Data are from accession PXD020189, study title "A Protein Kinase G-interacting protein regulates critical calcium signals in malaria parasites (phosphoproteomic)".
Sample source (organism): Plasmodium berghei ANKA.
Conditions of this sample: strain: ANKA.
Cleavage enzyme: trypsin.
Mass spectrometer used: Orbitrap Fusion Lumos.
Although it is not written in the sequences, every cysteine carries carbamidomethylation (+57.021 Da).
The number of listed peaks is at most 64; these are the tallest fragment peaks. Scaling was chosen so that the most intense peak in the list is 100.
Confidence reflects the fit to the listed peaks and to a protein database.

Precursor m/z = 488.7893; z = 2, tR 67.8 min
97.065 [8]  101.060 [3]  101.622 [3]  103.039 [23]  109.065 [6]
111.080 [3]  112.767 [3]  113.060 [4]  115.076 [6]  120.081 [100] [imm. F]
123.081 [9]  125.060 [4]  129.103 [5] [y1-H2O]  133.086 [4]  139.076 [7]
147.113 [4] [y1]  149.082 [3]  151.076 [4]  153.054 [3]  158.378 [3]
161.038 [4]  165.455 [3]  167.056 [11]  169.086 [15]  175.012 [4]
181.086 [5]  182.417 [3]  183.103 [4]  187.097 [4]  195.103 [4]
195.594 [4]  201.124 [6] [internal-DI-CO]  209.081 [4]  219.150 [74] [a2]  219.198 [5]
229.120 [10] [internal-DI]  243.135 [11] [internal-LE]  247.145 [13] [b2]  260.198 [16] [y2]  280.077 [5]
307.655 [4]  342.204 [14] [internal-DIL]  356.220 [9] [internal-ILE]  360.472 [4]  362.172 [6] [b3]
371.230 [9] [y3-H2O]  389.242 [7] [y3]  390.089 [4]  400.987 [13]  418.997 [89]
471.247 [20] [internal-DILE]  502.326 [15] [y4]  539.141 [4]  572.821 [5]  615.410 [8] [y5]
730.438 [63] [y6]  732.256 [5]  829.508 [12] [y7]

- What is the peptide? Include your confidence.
  FVDILELK (prob. 0.99)

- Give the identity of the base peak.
  m/z 120.081 is labelled imm. F, which refers to the immonium ion of phenylalanine.

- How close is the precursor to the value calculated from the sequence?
  The theoretical m/z is 488.7893, which gives an error of 0.0 ppm.

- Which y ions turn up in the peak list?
  y1, y2, y3, y4, y5, y6 and y7.

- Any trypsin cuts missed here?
  Missed sites: 0.